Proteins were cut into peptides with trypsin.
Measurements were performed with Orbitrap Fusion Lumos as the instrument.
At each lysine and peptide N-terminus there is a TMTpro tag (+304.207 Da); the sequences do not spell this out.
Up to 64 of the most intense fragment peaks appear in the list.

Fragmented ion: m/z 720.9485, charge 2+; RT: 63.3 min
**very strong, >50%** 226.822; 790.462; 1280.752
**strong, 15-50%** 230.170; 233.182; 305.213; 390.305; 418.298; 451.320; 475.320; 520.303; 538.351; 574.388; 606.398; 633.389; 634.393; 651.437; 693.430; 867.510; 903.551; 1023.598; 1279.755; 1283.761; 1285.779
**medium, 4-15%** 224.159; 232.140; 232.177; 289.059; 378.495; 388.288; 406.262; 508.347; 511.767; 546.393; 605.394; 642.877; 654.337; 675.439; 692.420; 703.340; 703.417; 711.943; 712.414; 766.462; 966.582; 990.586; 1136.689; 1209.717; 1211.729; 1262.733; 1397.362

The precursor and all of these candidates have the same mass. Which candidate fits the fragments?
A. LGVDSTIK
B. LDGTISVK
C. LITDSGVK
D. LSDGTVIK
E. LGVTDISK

E, sequence LGVTDISK. Matched b and y fragment ions: 8 for A, 4 for B, 4 for C, 4 for D and 14 for E.

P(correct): 99%
Peak identities: 451.320 (y(1)+), 538.351 (y(2)+), 651.437 (y(3)+), 766.462 (y(4)+), 867.510 (y(5)+), 966.582 (y(6)+), 1023.598 (y(7)+), 418.298 (b(1)+), 475.320 (b(2)+), 574.388 (b(3)+), 675.439 (b(4)+), 790.462 (b(5)+), 903.551 (b(6)+), 990.586 (b(7)+), 390.305 (a(1)+), 546.393 (a(3)+), 711.943 (p-H2O++), 305.213 (cleaved tag)